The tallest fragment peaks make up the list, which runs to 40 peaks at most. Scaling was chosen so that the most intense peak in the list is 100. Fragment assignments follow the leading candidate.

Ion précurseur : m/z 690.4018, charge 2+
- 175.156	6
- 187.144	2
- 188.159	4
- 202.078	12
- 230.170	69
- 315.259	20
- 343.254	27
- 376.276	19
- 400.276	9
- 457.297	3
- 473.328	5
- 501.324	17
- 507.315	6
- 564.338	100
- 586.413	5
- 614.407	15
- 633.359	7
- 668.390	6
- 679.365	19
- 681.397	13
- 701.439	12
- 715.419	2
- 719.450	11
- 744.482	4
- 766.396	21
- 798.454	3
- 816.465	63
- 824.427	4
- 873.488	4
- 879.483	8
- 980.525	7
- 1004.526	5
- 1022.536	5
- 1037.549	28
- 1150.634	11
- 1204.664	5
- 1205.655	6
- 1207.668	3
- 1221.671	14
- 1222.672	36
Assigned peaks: 230.17 = tag ion; 315.26 = a1; 343.25 = b1; 376.28 = y1; 400.28 = b2; 473.33 = a3; 501.32 = b3; 507.32 = y2; 564.34 = y3; 586.41 = a4; 614.41 = b4; 679.37 = y4; 681.40 = precursor-H2O^2+; 701.44 = b5; 766.40 = y5; 798.45 = b6-H2O; 816.47 = b6; 873.49 = b7; 879.48 = y6; 980.53 = y7; 1004.53 = b8; 1037.55 = y8
Ranking:
- (tmt)-IGTLSN(deam)GMK(tmt) (99%)
Formula: C54[13C]8H108N12[15N]2O18S
Calculated monoisotopic mass: 1378.7896 Da
Precursor mass error: -0.4 ppm
Intensity explained: 77%
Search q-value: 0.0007
Observed mass: 1378.789 Da

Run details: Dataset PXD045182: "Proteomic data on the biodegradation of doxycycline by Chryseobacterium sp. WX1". Sampled organism(s): Chryseobacterium sp. P567. The sample: strain: WX1; material: cells; time: 24 h; medium: doxycycline degradation medium. Digestion of the proteins employed trypsin. Recorded with HCD fragmentation (instrument: Orbitrap Exploris 480).